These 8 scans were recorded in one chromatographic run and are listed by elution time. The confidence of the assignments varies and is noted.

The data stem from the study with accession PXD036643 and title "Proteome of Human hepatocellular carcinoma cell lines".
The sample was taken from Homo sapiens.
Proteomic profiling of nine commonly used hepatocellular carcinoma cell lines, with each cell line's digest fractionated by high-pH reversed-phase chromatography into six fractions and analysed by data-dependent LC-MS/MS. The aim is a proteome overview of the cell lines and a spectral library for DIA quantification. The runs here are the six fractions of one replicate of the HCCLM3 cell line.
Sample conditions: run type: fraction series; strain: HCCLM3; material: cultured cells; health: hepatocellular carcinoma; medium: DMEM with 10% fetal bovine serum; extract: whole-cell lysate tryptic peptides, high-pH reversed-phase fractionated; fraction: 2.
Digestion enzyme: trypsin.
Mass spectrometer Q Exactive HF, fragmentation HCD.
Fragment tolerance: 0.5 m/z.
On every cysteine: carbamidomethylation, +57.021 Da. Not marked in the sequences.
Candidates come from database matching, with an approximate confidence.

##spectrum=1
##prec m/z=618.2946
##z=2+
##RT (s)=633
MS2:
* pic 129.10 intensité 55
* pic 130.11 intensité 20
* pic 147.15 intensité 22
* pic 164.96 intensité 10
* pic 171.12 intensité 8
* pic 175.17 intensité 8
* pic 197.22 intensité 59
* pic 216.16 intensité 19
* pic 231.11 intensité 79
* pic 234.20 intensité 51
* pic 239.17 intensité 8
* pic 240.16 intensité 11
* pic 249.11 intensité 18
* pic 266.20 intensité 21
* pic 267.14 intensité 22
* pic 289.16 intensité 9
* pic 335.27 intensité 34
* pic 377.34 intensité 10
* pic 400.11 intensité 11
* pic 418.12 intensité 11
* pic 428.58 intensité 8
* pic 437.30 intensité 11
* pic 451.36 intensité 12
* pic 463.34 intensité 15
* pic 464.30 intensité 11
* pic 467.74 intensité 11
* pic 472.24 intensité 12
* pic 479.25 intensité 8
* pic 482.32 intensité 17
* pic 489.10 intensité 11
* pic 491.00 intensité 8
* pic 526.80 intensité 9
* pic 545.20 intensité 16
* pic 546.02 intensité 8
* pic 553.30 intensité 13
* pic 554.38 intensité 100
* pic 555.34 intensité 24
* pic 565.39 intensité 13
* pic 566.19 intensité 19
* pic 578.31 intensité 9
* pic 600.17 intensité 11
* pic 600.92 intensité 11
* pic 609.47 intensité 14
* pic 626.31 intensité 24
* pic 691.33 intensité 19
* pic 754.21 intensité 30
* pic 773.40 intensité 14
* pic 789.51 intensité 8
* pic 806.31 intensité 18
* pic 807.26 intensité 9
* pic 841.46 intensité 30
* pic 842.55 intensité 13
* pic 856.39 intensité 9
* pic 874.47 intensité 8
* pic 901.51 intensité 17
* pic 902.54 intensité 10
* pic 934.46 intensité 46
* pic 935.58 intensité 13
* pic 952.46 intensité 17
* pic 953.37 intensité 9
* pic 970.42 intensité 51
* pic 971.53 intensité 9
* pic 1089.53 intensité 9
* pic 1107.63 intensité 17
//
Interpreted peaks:
y1-18	129.10
y1	147.15
y2-18	216.16
y2	234.20
b2-17	249.11
b2	266.20
y3	335.27
b3-18	377.34
y4	482.32
y5	553.30
y10^2	554.38
prec-18^2	609.47
y8	841.46
y8 iso1	842.55
b8	901.51
b8 iso1	902.54
y9-18	952.46
y9-18 iso1	953.37
y9	970.42
y9 iso1	971.53
b10	1089.53
y10	1107.63
Best candidate: KHECGAAFTSK [very strong, 99%]
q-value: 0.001
Cleavage: one end was not made by the enzyme

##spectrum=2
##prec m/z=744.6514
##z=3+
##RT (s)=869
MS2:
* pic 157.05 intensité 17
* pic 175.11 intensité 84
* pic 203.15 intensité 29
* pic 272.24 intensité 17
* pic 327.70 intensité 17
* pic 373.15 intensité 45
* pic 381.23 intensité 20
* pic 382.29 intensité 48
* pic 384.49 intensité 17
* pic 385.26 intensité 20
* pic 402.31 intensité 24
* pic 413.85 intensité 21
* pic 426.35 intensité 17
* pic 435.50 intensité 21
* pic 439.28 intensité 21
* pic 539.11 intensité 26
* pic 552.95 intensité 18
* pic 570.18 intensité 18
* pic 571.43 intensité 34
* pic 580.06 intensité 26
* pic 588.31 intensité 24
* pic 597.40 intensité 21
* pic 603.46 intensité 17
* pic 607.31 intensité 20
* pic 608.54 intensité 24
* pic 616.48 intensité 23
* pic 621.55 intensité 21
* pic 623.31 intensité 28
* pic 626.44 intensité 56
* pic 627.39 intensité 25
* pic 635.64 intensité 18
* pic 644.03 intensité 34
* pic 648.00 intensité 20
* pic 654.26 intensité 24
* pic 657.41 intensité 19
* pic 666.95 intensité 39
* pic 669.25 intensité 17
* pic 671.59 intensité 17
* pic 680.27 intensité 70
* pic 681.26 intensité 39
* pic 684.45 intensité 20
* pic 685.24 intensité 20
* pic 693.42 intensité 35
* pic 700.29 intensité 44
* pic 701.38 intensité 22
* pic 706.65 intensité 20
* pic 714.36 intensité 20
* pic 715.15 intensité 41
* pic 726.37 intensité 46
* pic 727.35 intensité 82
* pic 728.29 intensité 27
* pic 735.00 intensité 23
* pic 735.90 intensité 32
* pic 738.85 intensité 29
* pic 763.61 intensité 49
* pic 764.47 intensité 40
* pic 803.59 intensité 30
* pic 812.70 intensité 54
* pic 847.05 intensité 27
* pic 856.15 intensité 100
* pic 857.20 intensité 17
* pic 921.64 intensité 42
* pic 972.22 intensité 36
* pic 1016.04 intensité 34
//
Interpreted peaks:
y1 or a2	175.11
b2	203.15
b3-18	272.24
y6^2	382.29
y3-17	385.26
y3	402.31
y11^2	580.06
y12^2	608.54
y5	626.44
y5 iso1	627.39
y13^2	644.03
b15^2	666.95
y14^2	693.42
y21^3	706.65
prec-18^3	738.85
y6	763.61
y16^2	812.70
y17^2	856.15
y18^2	921.64
y19^2	972.22
Best candidate: DSSTMSHTVAGGGSGDHSHQVR with a sodium ion in place of a proton (+21.982 Da); the site is not settled [strong, 90%]
Protein's organism: Homo sapiens

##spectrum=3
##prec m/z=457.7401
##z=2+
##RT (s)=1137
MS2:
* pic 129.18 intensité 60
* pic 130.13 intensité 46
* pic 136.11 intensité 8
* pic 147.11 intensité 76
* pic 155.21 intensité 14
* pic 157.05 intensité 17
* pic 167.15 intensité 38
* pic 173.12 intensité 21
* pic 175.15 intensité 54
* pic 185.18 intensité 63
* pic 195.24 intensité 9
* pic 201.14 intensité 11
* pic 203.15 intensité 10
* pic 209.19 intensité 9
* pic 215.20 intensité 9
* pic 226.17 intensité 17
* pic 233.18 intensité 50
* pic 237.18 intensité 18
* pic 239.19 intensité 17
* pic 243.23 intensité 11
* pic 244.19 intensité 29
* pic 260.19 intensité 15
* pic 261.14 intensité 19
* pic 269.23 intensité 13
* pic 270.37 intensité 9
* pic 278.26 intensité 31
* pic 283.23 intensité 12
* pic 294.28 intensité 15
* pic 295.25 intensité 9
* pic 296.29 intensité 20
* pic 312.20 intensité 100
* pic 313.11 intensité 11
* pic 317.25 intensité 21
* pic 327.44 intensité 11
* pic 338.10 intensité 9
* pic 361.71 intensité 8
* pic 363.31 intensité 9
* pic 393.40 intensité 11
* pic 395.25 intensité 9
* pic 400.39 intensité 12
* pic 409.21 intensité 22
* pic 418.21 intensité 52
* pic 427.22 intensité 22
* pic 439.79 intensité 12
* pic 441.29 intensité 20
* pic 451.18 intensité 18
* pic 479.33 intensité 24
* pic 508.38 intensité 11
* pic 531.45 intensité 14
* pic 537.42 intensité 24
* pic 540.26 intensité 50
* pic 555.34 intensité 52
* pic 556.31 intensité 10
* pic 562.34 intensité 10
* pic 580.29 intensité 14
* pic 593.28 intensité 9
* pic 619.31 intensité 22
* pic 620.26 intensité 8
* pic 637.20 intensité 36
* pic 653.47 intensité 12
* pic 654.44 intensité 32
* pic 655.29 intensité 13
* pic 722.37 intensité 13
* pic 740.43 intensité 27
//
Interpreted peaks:
y1-18	129.18
y1	147.11
a2	233.18
y2	260.19
b2	261.14
y5^2	278.26
y3	317.25
y7^2	393.40
y4	418.21
y5	555.34
y5 iso1	556.31
b5-18	580.29
y6	654.44
Best candidate: EMVHTGLK [very strong, 99%]
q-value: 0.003
Protein's organism: Homo sapiens
Cleavage: one end was not made by the enzyme

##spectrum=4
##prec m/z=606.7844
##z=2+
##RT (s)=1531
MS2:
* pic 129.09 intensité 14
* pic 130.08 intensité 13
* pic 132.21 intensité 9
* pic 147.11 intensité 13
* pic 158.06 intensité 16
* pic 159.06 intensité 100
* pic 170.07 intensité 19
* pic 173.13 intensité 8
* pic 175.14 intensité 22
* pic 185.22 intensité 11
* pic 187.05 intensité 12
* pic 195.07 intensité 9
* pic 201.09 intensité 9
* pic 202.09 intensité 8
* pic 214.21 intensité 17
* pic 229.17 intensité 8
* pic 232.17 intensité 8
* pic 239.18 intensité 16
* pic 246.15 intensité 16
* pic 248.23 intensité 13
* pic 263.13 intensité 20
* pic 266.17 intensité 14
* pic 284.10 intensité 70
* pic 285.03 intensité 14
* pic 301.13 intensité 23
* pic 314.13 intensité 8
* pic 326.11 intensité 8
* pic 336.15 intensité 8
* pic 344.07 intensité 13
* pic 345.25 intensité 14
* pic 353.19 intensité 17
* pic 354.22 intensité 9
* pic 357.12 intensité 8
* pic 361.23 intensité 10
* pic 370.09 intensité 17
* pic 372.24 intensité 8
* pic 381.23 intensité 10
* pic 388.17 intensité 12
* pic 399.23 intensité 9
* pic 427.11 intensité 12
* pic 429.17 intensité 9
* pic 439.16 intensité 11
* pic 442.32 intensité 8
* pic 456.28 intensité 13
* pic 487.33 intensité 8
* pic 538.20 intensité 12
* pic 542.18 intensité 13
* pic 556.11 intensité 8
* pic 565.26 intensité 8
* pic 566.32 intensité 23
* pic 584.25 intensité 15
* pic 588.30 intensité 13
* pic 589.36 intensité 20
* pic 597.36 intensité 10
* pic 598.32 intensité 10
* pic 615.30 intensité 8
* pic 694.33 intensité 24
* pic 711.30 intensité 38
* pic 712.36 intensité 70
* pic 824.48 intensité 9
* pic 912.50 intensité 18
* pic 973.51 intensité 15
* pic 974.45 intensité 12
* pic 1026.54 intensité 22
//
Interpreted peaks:
y1-18	129.09
y1	147.11
y2-18	266.17
b2-17 or y2	284.10
b2	301.13
y6^2	357.12
b3-18	370.09
y3-18	381.23
b3	388.17
y3	399.23
y5	615.30
y6-18	694.33
y6	712.36
y8	912.50
y9	1026.54
Best candidate: WNSLPSEN[Deamidated]HK [very strong, 98%]
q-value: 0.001
Protein's organism: Homo sapiens

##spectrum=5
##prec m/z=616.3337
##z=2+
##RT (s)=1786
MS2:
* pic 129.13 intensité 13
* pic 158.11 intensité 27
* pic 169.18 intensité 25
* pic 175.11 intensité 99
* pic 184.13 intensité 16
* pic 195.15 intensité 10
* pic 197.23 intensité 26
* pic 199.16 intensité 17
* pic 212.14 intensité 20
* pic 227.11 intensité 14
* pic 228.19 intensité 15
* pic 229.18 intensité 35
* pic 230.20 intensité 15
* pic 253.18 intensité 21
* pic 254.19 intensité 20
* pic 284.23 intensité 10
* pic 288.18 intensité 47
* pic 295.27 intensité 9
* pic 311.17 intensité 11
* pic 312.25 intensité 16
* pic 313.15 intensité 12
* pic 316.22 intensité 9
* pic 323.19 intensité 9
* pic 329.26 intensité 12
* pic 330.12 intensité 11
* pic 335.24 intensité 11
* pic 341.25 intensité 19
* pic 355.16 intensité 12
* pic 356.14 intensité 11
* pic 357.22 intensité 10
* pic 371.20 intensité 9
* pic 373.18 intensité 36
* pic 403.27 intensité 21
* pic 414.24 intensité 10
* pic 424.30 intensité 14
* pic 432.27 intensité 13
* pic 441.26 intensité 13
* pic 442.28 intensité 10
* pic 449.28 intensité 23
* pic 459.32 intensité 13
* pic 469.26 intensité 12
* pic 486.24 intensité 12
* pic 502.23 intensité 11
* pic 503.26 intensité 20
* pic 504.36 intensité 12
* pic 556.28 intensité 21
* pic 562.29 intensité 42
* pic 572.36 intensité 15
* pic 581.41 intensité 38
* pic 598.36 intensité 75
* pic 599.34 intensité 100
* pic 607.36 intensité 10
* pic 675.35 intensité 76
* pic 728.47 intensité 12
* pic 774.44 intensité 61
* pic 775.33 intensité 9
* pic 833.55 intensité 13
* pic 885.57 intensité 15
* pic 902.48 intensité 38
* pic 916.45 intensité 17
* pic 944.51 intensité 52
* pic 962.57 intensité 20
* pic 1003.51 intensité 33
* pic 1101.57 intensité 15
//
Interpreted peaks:
y1-17	158.11
y1	175.11
b2-17	253.18
y2	288.18
a3	371.20
b4-17	469.26
b4	486.24
b5-18	581.41
b5	599.34
prec-18^2	607.36
b6	728.47
y7	833.55
a8	916.45
b8	944.51
y8	962.57
y9-17	1101.57
Best candidate: IRESIESEIR [very strong, 99%]
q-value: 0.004
Protein's organism: Homo sapiens
Cleavage: one end was not made by the enzyme

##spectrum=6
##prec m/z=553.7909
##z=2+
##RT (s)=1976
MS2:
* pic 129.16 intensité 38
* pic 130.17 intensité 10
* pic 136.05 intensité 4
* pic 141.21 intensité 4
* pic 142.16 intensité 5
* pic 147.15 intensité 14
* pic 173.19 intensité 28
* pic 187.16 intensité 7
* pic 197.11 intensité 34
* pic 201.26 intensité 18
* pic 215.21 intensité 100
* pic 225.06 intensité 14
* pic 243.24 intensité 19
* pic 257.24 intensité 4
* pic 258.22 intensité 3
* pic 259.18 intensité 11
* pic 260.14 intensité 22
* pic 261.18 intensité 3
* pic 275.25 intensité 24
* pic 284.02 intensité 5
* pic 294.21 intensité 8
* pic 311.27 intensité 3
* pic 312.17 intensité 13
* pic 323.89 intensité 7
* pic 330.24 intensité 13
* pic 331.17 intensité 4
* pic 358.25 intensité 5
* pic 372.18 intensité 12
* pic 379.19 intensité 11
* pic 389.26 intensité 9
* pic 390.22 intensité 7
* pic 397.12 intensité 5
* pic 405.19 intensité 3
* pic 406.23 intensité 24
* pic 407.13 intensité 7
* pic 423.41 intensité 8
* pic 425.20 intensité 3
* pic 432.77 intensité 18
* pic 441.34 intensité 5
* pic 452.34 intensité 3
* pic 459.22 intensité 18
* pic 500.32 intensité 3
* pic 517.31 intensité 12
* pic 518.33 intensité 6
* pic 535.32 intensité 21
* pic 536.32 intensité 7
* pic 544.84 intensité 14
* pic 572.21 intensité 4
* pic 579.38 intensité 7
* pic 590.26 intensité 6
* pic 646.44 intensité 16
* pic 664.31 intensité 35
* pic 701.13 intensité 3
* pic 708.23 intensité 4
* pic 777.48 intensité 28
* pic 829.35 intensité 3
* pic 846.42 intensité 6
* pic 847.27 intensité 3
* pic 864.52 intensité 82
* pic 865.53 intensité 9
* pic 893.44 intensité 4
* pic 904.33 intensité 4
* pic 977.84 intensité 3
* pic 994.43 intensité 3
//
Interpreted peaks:
y1-18	129.16
y1	147.15
a2	215.21
b2-18	225.06
b2	243.24
y2-18	257.24
y4-18^2	259.18
y2	275.25
b3-18	312.17
b3	330.24
y3-17 or y6^2	389.26
y3	406.23
y3 iso1	407.13
b4-18	425.20
y7^2	432.77
y4-18	517.31
y4	535.32
y4 iso1	536.32
prec-18^2	544.84
b5	572.21
y5-18	646.44
y5	664.31
y6	777.48
y7-18	846.42
y7-18 iso1	847.27
y7	864.52
y7 iso1	865.53
Best candidate: EISLEEMKK [very strong, 99%]
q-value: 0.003
Protein's organism: Homo sapiens
Cleavage: one end was not made by the enzyme

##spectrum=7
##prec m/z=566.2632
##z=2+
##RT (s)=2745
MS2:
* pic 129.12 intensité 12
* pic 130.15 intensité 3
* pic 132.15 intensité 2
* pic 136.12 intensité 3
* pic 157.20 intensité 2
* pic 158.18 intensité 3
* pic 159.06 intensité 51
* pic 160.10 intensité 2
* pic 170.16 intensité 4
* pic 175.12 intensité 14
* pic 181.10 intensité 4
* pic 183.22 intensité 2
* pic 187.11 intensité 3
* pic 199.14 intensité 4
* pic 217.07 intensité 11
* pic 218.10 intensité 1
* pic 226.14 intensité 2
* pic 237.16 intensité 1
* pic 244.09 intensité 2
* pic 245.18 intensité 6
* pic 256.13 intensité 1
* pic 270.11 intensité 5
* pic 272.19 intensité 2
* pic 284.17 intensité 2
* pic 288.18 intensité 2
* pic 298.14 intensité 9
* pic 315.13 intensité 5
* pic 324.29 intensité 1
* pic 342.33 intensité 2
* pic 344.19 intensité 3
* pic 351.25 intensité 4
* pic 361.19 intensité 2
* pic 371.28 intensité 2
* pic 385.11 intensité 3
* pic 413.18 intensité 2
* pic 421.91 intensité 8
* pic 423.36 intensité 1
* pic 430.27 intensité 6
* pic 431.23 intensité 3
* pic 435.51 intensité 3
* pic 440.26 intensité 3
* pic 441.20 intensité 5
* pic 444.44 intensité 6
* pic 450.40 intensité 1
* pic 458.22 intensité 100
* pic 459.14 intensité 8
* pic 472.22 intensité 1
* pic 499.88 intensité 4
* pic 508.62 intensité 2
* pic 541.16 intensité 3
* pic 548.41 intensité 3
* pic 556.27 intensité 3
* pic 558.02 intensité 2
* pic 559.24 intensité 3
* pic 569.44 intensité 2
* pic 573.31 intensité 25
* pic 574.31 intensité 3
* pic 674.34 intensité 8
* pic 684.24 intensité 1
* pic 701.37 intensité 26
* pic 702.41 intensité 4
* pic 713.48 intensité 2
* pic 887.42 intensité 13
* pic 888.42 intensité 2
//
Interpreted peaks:
y1-18	157.20
y1-17	158.18
W immonium	159.06
y1	175.12
a2	217.07
b2	245.18
y2-17	344.19
y5^2	351.25
y2	361.19
y3-18	440.26
y3-17	441.20
y3	458.22
y3 iso1	459.14
b4-18	541.16
y4-17	556.27
b4	559.24
y4	573.31
y4 iso1	574.31
b5	674.34
y5	701.37
y5 iso1	702.41
y6	887.42
y6 iso1	888.42
Best candidate: DEWKDPWR [very strong, 99%]
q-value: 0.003
Protein's organism: Homo sapiens
Cleavage: one end was not made by the enzyme

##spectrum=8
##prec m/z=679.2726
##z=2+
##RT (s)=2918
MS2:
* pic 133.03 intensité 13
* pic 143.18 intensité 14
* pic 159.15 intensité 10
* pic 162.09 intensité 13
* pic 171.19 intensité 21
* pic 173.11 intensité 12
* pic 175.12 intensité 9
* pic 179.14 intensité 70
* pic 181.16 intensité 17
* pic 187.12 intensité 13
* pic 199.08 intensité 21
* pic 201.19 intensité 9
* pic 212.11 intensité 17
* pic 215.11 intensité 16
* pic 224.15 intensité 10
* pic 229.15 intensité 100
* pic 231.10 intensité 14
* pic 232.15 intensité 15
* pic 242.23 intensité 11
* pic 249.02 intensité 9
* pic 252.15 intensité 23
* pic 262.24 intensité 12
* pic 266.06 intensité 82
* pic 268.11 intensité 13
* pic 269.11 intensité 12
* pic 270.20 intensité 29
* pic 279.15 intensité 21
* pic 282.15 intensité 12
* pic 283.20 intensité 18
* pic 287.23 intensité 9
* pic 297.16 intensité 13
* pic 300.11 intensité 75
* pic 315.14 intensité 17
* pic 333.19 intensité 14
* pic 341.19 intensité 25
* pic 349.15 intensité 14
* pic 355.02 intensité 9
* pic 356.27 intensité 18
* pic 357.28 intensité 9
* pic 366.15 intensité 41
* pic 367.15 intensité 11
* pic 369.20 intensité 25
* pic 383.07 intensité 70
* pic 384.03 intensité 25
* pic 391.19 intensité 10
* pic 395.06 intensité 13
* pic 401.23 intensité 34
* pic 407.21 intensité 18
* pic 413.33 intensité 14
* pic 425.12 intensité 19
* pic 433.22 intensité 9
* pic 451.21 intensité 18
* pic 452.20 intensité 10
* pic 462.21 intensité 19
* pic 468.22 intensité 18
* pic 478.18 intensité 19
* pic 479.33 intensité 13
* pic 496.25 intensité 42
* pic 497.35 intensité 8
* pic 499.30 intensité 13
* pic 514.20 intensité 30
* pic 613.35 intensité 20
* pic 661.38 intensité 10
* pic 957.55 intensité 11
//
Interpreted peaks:
y1	179.14
y2	266.06
b4-18	425.12
b5-18	496.25
b5-18 iso1	497.35
y4 or b5	514.20
b6	613.35
Best candidate: EDPTAVACTFSC [moderate, 70%]